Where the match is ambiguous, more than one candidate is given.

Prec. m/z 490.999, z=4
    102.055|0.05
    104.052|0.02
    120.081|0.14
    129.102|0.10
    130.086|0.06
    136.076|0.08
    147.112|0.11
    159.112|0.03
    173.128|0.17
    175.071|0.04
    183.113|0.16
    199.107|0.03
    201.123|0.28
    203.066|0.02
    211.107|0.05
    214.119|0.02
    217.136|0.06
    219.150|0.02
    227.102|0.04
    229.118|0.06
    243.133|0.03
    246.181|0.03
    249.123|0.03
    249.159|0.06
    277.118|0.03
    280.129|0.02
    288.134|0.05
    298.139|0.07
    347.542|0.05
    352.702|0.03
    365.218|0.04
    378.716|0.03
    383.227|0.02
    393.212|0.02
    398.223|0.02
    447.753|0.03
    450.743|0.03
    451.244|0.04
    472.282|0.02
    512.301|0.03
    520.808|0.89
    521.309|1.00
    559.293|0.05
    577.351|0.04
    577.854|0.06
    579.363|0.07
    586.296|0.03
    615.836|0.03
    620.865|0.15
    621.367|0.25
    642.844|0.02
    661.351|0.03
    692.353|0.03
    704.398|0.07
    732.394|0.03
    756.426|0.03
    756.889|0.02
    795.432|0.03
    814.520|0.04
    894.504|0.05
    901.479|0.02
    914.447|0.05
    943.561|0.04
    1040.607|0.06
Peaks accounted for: 120.081 imm F; 136.076 imm Y; 914.447 y7; 102.055 imm E; 175.071 a2; 451.244 b8-17^2+; 586.296 y9^2+; 450.743 b8-18^2+; 203.066 b2; 901.479 b8-17; 642.844 y10^2+; 756.889 y12^2+
Possible sequences:
1. DSVFEVLKEPENYVHR (highly likely)
Mods: none; Elemental formula: C88H133N23O28; Calculated mass: 1959.9690 Da; Explained intensity: 10%; Bond coverage: 5 of 15; Residues whose order the peaks leave open: D1-S2, V3-F4, E5-V6, K8-E9, P10-R16

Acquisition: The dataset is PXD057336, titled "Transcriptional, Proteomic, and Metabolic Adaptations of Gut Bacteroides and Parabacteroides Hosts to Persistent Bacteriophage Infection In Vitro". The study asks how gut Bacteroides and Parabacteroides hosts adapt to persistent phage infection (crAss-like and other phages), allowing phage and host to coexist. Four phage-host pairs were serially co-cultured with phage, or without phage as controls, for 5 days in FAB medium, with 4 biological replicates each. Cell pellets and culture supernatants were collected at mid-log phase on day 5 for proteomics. For digestion, trypsin was used. Acquired on Orbitrap Exploris 480 with HCD.